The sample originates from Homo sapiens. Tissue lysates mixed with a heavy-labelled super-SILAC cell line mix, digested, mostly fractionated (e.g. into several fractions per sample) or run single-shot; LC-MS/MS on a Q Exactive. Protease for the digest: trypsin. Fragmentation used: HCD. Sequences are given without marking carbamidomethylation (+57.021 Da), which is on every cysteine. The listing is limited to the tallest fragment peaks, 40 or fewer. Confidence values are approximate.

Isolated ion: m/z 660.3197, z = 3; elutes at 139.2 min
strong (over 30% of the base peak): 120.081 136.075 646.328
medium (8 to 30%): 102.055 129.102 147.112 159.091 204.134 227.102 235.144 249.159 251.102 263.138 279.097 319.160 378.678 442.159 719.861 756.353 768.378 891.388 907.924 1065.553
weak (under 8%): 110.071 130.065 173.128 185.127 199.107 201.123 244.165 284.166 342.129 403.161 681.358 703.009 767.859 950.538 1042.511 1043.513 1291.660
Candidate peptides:
1. YDYVFPEN[+0.9840]GLVAYKDGK (confident)
Bond coverage: 9 of 16
Taxon: Homo sapiens
Precursor neutral mass: 1977.937 Da
Annotated peaks: y_1+ at 147.11; y_2+ at 204.13; y_3+ at 319.16; y_6+ at 681.36; y_10+ at 1065.55; y_12+ at 1291.66; y_12++ at 646.33; y_13++ at 719.86; b_2+ at 279.10; b_3+ at 442.16; y_1-H2O+ at 129.10; a_2+ at 251.10; int PE-CO at 199.11; int PE at 227.10; int YV-CO at 235.14; int YV at 263.14; int PEN[+0.9840] at 342.13; Imm-E at 102.06; Imm-F at 120.08; Imm-Y at 136.08